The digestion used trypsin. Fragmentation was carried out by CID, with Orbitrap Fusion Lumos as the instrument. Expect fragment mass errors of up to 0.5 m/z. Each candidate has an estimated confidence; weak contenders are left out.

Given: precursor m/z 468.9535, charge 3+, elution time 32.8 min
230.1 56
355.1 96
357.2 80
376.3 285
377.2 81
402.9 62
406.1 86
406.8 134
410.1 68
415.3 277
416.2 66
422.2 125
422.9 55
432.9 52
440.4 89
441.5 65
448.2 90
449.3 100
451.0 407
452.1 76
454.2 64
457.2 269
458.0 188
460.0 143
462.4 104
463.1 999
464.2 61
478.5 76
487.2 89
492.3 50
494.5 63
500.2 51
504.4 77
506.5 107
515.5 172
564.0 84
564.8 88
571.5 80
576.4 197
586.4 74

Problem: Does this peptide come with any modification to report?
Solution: Yes, the following: a TMT 6/10/11-plex tag on K2 and a TMT 6/10/11-plex tag on K8.

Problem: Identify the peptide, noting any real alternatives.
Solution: EK(tmt)VNELSK(tmt) (good)

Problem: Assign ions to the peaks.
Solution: y1 = 376.3; y3 = 576.4; y5++ = 410.1; y6++ = 460.0; b2 = 487.2; b3 = 586.4; b5++ = 415.3; b7++ = 515.5; y6-H2O++ = 451.0; y1 M+1 = 377.2